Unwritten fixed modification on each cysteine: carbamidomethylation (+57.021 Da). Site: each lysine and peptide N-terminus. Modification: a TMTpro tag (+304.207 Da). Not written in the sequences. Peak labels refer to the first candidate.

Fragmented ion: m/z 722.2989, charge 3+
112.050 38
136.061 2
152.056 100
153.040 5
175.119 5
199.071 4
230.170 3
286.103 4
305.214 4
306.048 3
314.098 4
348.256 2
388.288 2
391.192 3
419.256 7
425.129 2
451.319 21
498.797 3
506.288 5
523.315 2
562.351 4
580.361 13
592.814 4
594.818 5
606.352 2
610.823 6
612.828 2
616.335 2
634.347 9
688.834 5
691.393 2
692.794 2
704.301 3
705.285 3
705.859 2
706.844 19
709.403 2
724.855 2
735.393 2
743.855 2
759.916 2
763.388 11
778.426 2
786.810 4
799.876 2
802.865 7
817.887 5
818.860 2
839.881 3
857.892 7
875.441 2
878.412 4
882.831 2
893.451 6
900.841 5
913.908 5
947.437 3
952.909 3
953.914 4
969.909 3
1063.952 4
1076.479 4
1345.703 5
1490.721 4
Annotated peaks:
y1 +K 451.32
y2 +E 580.36
y3 +E 709.40
b1 +N 419.26
b2 +S 506.29
b3 +Q 634.35
b4 +E 763.39
b5 +D 878.41
y2-H2O 562.35
y3-H2O 691.39
y4-H3PO4 778.43
y5-H3PO4 893.45
b3-H2O 616.34
b6-H3PO4 947.44
b7-H3PO4 1076.48
a3 606.35
a4 735.39
tag ion 305.21
Shortlist:
1. NSQEDS[+79.9663]EDS[+79.9663]EEK (firm, 99%)
Explained intensity: 25%
Bonds covered: 8 of 11
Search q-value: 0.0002
Protein's organism: Mus musculus
Neutral mass: 2163.875 Da
Residues the ladder does not order: S6-S9

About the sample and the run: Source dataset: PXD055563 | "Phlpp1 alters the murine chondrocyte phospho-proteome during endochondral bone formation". Sample species: Mus musculus. Sample conditions: material: chondrocytes; extract: phosphopeptide enriched (Fe-NTA); fraction: 01. The peptides come from proteins digested with trypsin. Which instrument? Orbitrap Fusion Lumos.